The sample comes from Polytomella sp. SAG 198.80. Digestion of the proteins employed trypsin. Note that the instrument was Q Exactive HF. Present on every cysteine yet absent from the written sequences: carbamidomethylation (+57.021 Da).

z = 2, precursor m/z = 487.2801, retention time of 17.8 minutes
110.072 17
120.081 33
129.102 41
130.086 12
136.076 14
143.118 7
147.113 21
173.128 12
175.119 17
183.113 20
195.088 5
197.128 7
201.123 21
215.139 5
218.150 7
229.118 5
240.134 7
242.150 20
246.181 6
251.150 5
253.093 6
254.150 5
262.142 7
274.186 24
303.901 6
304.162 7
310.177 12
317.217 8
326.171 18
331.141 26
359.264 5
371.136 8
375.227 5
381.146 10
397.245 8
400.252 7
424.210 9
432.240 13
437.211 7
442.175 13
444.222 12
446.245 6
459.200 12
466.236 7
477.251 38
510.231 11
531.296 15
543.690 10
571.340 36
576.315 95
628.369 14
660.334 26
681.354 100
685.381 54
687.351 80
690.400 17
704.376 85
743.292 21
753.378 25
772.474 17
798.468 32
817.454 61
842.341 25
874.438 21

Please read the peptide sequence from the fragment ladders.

With a charge of 2+, the precursor at m/z 487.2801 amounts to 972.546 Da as a neutral molecule.

y series, C-terminal end first, starting from the mass of water plus a proton (19.018):
y1 147.113: +128.095 = K
y2 246.181: +99.068 = V
y3 317.217: +71.036 = A
y4 477.251: +160.034 = C(+57.02)
y5 576.315: +99.064 = V
y6 704.376: +128.061 = Q
y7 817.454: +113.078 = L/I
From the final y ion to the full peptide (MH+): 156.10 = possibly R, or G + V (order not shown)

Putting the steps together: (156.10 Da)LQVCAVK. This is not a full sequence. L is written for L/I.

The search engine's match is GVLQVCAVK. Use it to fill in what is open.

156.10 Da is GV, whose residues add up to 156.090.
Calculated mass 972.543 Da; observed 972.546 Da.

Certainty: 99%
Assignments: 147.113 y1, 246.181 y2, 317.217 y3, 477.251 y4, 576.315 y5, 704.376 y6, 817.454 y7, 130.086 y1-NH3, 687.351 y6-NH3, 129.102 a2, 331.141 int VCA, 459.200 int QVCA